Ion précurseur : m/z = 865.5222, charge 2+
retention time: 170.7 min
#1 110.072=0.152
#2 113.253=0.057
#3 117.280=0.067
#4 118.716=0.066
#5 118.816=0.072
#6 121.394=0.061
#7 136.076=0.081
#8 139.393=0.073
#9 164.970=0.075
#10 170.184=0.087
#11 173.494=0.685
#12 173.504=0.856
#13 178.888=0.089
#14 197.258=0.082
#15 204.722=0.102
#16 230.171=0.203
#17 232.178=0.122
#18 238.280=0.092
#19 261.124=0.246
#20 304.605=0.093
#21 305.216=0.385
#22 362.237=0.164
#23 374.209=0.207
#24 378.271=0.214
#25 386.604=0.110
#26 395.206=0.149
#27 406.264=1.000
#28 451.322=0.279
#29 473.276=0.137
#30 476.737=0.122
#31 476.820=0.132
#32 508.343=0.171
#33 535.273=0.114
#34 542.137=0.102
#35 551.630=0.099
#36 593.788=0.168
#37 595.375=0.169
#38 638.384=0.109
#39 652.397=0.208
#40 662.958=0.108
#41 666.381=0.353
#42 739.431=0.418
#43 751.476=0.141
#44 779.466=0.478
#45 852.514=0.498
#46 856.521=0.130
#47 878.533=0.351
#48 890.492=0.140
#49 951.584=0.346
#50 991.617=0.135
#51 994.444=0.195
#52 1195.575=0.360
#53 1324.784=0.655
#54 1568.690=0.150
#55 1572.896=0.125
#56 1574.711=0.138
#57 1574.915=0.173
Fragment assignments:
Imm-Y: 136.076
PY internal: 261.124
intact tag: 305.216
PYI internal: 374.209
a1: 378.271
b1: 406.264
y1: 451.322
PYIV internal: 473.276
y2: 508.343
y3: 595.375
a3: 638.384
y4: 652.397
b3: 666.381
y5: 739.431
b4: 779.466
y6: 852.514
precursor-H2O 2+: 856.521
b5: 878.533
y7: 951.584
b6: 991.617
y10: 1324.784
Proposed sequence: (tmtpro)-TPYIVLSGSGK(tmtpro)
How sure: almost certain, 99%
Molecular formula: C67[13C]14H134N14[15N]4O22
Share of listed intensity explained: 53%
Cleavages seen: 9 of 10
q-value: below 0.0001
Source protein: U4/U6.U5 tri-snRNP-associated protein 1 (Sart1, Q9Z315)
Organism: Mus musculus
Order taken from the database: P2-Y3

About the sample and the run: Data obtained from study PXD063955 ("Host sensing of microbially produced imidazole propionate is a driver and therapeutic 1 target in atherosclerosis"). Sampled organism(s): Mus musculus. The protease here was trypsin. These are HCD spectra acquired on Orbitrap Fusion.